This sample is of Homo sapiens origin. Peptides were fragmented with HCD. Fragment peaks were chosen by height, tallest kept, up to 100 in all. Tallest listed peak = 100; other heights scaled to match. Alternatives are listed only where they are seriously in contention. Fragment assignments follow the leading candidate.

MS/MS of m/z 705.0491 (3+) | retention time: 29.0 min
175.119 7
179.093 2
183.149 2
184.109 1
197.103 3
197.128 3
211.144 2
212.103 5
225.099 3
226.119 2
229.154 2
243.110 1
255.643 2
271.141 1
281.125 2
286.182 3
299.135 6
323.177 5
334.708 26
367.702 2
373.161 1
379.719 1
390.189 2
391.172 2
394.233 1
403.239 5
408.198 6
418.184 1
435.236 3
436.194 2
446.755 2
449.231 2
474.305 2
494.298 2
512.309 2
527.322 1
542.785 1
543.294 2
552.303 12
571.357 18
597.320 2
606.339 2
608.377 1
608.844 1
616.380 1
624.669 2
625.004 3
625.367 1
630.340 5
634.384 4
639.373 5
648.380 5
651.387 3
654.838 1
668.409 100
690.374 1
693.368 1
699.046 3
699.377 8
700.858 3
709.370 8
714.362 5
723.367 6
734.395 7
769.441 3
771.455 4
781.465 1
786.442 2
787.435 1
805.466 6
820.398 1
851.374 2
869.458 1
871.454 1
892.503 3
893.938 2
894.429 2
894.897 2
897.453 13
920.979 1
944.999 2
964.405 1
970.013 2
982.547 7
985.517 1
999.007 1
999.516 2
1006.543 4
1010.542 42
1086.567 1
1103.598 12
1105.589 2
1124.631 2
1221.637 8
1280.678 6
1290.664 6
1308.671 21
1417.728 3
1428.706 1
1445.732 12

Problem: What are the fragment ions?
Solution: y1 +R at 175.12 | y4 +TVV at 474.31 | y5 +P at 571.36 | y5^2 at 286.18 | y6 +P at 668.41 | y6^2 at 334.71 | y7 +H at 805.47 | y7^2 at 403.24 | y8 +S at 892.50 | y8^2 at 446.76 | y9 +N at 1006.54 | y10 +P at 1103.60 | y10^2 at 552.30 | y11^2 +L at 608.84 | y12^2 +Y at 690.37 | y16^3 at 630.34 | b5 at 606.34 | b6 +Q at 734.40 | b6^2 at 367.70 | b7 +Y at 897.45 | b7^2 at 449.23 | b8 +L at 1010.54 | b10 +PN at 1221.64 | b11 +S at 1308.67 | b11^2 at 654.84 | b12 +H at 1445.73 | b12^2 at 723.37 | b17^2 at 970.01 | y6-NH3 at 651.39 | y7-H2O^2 at 394.23 | y10-NH3 at 1086.57 | y10-H2O^2 at 543.29 | b11-H2O at 1290.66 | b12-NH3 at 1428.71 | b12-H2O^2 at 714.36 | a2 at 197.13 | a7 at 869.46 | a8 at 982.55 | a11 at 1280.68 | a12 at 1417.73 | p-H2O^3 at 699.05 | p-NH3^3 at 699.38 | internal IP-CO at 183.15 | internal PN-CO at 184.11 | internal SH-CO at 197.10 | internal IP at 211.14 | internal PN at 212.10 | internal SH at 225.10 | internal PQ at 226.12 | internal PNS-H2O at 281.13 | internal PNS at 299.14 | internal PNSH at 436.19 | internal PPTVV at 494.30

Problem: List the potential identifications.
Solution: [Gln->pyro-Glu]-QIPQRQYLPNSHPPTVVR
Probability: 0.99
Alternative assignments: none in contention